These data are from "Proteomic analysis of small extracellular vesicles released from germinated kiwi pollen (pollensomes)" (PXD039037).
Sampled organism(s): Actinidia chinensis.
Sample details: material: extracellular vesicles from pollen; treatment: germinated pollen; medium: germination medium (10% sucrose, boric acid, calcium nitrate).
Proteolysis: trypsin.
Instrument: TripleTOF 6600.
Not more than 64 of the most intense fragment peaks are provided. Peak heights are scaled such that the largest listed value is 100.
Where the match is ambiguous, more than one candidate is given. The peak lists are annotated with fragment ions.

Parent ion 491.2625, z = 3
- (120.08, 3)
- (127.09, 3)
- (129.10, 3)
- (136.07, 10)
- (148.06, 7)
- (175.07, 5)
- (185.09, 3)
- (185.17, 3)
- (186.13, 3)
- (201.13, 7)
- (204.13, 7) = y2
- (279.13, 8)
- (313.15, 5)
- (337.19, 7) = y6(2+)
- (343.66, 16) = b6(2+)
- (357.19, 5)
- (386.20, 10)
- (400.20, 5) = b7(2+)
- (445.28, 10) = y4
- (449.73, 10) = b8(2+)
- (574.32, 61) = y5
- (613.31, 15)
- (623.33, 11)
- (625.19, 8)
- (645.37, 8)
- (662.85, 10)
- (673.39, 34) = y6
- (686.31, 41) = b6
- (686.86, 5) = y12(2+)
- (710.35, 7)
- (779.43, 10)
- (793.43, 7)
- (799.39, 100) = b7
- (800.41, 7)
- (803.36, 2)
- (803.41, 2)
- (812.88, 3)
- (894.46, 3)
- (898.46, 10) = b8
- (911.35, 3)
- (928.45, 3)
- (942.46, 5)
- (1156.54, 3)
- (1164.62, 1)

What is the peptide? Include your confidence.
VARDEDLVEQIGK
Match probability: 99%

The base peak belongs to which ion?
m/z 799.39, ion b7, the first 7 residues (VARDEDL), charge 1+.

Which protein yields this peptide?
ubiquitinyl hydrolase 1 (CEY00_Acc13322, A0A2R6QVS1), residues 576 to 588 (shared; other genes: 2).